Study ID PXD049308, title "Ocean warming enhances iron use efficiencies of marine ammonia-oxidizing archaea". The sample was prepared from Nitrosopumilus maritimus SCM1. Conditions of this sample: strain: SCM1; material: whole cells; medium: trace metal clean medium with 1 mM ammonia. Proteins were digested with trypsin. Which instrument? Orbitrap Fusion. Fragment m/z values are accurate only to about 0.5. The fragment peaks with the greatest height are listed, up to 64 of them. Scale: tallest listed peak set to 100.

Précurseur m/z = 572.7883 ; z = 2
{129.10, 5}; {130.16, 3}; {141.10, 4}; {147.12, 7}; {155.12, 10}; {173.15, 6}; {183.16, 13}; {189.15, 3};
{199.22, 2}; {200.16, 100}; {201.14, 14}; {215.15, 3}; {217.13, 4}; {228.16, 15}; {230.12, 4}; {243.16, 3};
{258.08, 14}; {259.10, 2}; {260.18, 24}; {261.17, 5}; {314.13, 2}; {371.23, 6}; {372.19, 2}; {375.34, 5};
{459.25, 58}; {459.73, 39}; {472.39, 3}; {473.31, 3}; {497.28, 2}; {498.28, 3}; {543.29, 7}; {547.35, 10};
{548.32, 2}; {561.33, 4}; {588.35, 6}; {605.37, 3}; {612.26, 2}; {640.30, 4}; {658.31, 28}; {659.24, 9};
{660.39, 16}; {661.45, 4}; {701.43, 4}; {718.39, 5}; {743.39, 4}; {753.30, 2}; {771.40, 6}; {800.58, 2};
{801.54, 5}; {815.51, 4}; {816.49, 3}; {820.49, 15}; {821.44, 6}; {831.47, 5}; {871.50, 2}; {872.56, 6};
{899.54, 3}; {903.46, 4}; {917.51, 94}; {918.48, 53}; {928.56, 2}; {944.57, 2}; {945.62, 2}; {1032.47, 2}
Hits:
- NIPC[+57.0215]IGDDIK (prob. 99%)
PTMs: carbamidomethylation on C4
Molecular formula: C48H81N13O17S
Monoisotopic mass: 1143.5594 Da
Precursor error: +2.3 ppm
Backbone bonds with an ion: 7 of 9
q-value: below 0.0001
Source protein: Myo-inositol-1-phosphate synthase (Nmar_0649, A9A3B6)
Protein's organism: Nitrosopumilus maritimus
Order taken from the database: N1-I2, G6-D7
Interpreted peaks: {"y1 +K": 147.12, "y2 +I": 260.18, "y3 +D": 375.34, "y5 +GD": 547.35, "y6 +I": 660.39, "y7 +C[+57.0215]": 820.49, "y8 +P": 917.51, "y8(2+)": 459.25, "b2 +NI": 228.16, "y1-H2O": 129.10, "y2-NH3": 243.16, "y4-NH3": 473.31, "y8-H2O": 899.54, "b7-NH3": 753.30, "a2": 200.16, "y5 iso1": 548.32, "y6 iso1": 661.45, "y7 iso1": 821.44, "y8 iso1": 918.48}